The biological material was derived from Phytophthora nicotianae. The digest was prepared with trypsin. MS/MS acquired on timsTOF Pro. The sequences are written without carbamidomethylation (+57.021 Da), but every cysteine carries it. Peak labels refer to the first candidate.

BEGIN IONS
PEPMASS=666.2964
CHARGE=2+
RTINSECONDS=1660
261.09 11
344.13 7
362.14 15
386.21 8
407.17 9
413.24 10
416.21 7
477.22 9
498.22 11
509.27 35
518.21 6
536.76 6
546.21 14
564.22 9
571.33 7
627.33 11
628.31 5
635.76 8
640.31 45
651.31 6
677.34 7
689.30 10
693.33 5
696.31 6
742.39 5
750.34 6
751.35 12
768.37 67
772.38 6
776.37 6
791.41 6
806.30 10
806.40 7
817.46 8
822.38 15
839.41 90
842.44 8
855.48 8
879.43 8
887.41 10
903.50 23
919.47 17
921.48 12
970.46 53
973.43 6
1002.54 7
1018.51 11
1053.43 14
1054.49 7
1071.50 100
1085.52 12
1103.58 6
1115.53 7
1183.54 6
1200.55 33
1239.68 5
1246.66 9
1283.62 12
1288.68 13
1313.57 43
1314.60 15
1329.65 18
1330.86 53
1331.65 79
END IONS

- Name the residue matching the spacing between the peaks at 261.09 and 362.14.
  The gap amounts to 101.05; the matching residue is threonine (T) at residue mass 101.05.

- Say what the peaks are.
  261.09 [b2] | 344.13 [b3-H2O] | 362.14 [b3] | 407.17 [int(QMF)] | 477.22 [y8-NH3++] | 509.27 [y4] | 546.21 [b5-H2O] | 564.22 [b5] | 640.31 [y5] | 751.35 [y6-NH3] | 768.37 [y6] | 806.30 [b7-NH3] | 822.38 [y7-NH3] | 839.41 [y7] | 970.46 [y8] | 1054.49 [y9-NH3] | 1071.50 [y9] | 1200.55 [y10]

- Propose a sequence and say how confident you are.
  METMAQMFQSK
ID confidence: high, 99%
Runners-up: none